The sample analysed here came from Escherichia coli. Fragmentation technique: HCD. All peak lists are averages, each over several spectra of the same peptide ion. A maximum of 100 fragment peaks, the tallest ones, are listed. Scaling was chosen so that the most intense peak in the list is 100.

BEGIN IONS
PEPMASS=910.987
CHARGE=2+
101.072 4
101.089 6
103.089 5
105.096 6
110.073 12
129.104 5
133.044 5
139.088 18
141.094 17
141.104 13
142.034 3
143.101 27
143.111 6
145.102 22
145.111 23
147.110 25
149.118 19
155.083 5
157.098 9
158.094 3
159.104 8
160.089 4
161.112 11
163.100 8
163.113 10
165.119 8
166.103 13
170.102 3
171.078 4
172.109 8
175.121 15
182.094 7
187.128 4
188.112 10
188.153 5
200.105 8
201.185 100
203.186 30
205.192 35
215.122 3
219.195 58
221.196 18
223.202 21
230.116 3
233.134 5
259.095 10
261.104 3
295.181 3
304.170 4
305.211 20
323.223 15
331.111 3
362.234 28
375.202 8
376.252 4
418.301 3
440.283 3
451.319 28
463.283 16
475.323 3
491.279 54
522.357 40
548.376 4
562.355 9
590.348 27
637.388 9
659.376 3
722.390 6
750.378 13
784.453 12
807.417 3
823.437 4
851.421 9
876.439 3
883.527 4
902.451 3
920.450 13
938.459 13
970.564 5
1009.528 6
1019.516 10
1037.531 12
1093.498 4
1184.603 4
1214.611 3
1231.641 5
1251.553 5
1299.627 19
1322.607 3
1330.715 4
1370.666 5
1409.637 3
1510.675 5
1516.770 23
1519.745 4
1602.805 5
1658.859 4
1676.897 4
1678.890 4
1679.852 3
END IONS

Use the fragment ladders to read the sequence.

The precursor is at m/z 910.987, its charge is 2+, and its neutral mass is 1819.959 Da.

y series (read from the C-terminus; start 19.018, water plus a proton):
y1 451.319: +432.301 = K(+304.21)
y2 522.357: +71.038 = A
y3 637.388: +115.031 = D
y4 784.453: +147.065 = F
y5 883.527: +99.074 = V
y6 970.564: +87.037 = S
y8 1231.641: +261.077 = a mass that would fit M(+15.99) + N
y9 1330.715: +99.074 = V
MH+ - last y ion: 490.25 = a mass that would fit A + D, or E + G, after taking off the terminal +304.21

b ions: N-terminus first, starting mass one proton (1.007):
b1 362.234: +361.227 = G with the terminal +304.21
b2 491.279: +129.045 = E
b3 590.348: +99.069 = V
b? 750.378: +160.030 = a mass that would fit C + G
b? 851.421: +101.043 = T
b? 938.459: +87.038 = S
b? 1037.531: +99.072 = V
b? 1184.603: +147.072 = F
b? 1299.627: +115.024 = D
b? 1370.666: +71.039 = A
Spacing between the final b ion and MH+ minus water: 432.29 = K(+304.21)

That gives (itraq8)-GEV[gap 160.030]TSVFDAK(itraq8); these steps do not settle the rest.

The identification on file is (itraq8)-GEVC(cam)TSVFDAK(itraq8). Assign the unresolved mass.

C(cam) accounts for the 160.030 gap (calc. 160.031).
Peptide mass: 1819.960 Da (calculated).

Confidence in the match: 99%
Peak labels:
133.04 imm. C(cam)
305.21 tag ion
362.23 b1
451.32 y1
463.28 a2
491.28 b2
522.36 y2
562.36 a3
590.35 b3
637.39 y3
722.39 a4
750.38 b4
784.45 y4
823.44 a5
851.42 b5
883.53 y5
920.45 b6-H2O
938.46 b6
970.56 y6
1009.53 a7
1019.52 b7-H2O
1037.53 b7
1184.60 b8
1214.61 y8-NH3
1231.64 y8
1299.63 b9
1330.72 y9
1370.67 b10